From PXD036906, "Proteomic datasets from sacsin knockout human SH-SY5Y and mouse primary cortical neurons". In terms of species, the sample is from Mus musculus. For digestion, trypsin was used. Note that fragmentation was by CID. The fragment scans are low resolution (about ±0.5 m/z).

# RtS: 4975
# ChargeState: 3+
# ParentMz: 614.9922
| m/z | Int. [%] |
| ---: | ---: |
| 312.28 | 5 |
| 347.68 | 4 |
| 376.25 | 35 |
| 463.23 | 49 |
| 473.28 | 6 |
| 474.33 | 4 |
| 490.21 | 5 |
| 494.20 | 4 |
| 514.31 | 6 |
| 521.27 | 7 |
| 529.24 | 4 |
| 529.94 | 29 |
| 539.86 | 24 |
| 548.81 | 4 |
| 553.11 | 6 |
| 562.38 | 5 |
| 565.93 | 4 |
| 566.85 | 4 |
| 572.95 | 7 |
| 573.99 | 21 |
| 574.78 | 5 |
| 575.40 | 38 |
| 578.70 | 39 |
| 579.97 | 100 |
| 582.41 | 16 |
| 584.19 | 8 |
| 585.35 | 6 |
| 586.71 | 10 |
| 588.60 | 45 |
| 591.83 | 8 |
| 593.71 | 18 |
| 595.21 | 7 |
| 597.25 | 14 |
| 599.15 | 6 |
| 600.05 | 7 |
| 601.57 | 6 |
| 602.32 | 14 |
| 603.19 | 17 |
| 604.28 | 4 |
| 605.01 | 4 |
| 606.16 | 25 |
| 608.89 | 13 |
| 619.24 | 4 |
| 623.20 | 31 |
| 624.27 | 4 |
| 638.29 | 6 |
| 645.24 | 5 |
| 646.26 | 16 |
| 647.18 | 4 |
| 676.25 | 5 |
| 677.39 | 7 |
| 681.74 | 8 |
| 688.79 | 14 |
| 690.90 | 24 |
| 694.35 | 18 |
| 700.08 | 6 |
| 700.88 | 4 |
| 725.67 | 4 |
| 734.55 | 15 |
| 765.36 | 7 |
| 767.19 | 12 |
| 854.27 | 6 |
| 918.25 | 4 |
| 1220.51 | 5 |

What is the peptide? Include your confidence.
{"[TMT6plex]-LFGVTGNC[Carbamidomethyl]AAC[Carbamidomethyl]SK[TMT6plex]": 0.99}

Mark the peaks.
376.25 = y1 | 463.23 = y2 | 623.20 = y3 | 694.35 = y4 | 347.68 = y4 2+ | 765.36 = y5 | 548.81 = y8 2+ | 599.15 = y9 2+ | 490.21 = b2 | 646.26 = b4 | 575.40 = b9 2+ | 1220.51 = b10 | 690.90 = b11 2+ | 734.55 = b12 2+ | 606.16 = y3-NH3 | 676.25 = y4-H2O | 529.24 = b3-H2O | 681.74 = b11-H2O 2+ | 539.86 = b8 2+ or y8-H2O 2+ | 608.89 = p-H2O 3+ | 624.27 = y3 isotope | 647.18 = b4 isotope

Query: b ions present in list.
b2, b4, b9, b10, b11 and b12.

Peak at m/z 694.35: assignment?
The peak at m/z 694.35 belongs to y4, i.e. the last 4 residues (ACSK), charge 1+.

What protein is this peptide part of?
LIM domain only protein 3 (Lmo3, Q8BZL8), residues 70 to 82.